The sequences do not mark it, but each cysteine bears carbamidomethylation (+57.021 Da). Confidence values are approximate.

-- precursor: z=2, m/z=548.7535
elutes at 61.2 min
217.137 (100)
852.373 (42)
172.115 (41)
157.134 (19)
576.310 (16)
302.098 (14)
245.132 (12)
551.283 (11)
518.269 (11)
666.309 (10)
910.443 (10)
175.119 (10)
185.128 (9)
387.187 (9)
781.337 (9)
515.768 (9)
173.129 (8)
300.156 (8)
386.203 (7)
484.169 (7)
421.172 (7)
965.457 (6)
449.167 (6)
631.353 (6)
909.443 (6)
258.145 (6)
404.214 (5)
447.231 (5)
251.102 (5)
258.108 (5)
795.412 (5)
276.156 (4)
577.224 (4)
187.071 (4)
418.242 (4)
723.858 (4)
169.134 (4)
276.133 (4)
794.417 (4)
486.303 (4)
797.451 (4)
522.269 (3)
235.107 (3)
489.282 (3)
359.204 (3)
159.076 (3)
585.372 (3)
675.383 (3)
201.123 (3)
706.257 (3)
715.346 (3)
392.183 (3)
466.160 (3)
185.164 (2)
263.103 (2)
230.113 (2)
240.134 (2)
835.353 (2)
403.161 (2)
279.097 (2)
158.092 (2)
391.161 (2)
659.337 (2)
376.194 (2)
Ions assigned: a2 (217.137), y7 (852.373), int(IA-CO) (157.134), int(ADD) (302.098), b2 (245.132), y4 (551.283), y5 (666.309), int(IA) (185.128), y3-NH3 (387.187), y6 (781.337), int(IAD) (300.156), y3-H2O (386.203), y8 (965.457), int(ADDF) (449.167), y2-H2O (258.145), y3 (404.214), int(QE) (258.108), y2 (276.156), int(AD) (187.071), int(FQ) (276.133), int(DF-CO) (235.107), int(AD-CO) (159.076), int(DF) (263.103), int(QE-CO) (230.113), y7-NH3 (835.353), int(DFQ) (391.161)
Candidate sequences:
#1 MIADDFQEK (prob. 0.99)
Chemical formula: C47H73N11O17S
Calculated mass: 1095.4907 Da
Share of listed intensity explained: 59%
Cleavages seen: 7 of 8
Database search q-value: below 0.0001
From protein: Bordetella uptake gene family protein (SPO0769, Q5LVD3)
Organism: Ruegeria pomeroyi
Precursor neutral mass: 1095.492 Da
Order taken from the database: E8-K9

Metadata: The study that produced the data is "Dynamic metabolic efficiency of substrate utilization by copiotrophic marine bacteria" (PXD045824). The study's record names Alteromonas macleodii and Ruegeria pomeroyi DSS-3. The sample: strain: DSS-3; material: cells; medium: glucose + acetate. Protein digestion was performed with trypsin. MS used: Orbitrap Fusion.